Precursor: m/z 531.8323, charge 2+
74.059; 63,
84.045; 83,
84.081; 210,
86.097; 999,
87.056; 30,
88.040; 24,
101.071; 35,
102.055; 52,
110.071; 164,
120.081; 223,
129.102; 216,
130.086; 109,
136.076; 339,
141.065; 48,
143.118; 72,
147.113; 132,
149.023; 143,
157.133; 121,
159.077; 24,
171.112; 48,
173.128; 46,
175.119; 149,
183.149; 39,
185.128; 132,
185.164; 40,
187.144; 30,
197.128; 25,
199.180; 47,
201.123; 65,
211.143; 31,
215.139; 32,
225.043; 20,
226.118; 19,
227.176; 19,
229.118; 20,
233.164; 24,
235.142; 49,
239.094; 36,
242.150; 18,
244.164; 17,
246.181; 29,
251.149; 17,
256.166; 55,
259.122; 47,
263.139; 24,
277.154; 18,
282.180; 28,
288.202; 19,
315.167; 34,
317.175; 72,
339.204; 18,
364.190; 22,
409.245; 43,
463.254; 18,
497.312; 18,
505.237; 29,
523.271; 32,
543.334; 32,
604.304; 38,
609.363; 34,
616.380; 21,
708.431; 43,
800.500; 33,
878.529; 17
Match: LAAVVSIYVK
Posterior probability: 0.99
Modified residues: none; Chemical formula: C51H87N11O13; Theoretical neutral mass: 1061.6485 Da; Mass error: +1.5 ppm; Intensity explained: 60%; Cleavages seen: 7 of 9; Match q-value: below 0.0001; Residues whose order the peaks leave open: L1-A2, S6-I7
Fragment assignments:
- 84.081: imm(K-17)
- 86.097: imm(L/I)
- 129.102: y1-18
- 130.086: y1-17
- 136.076: imm(Y)
- 143.118: internal AV-28
- 147.113: y1
- 157.133: a2
- 171.112: internal AV
- 173.128: internal SI-28
- 185.128: b2
- 201.123: internal SI
- 235.142: internal YV-28
- 242.150: internal AAV
- 246.181: y2
- 256.166: b3
- 263.139: internal YV
- 277.154: internal IY
- 409.245: y3
- 463.254: internal VSIY
- 609.363: y5
- 708.431: y6
- 878.529: y8

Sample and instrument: In terms of species, the sample is from Schistosoma mansoni. Sample details: material: male posterior third (back end); time: adult, 45 days after mouse infection; sex: male. For digestion, trypsin was used.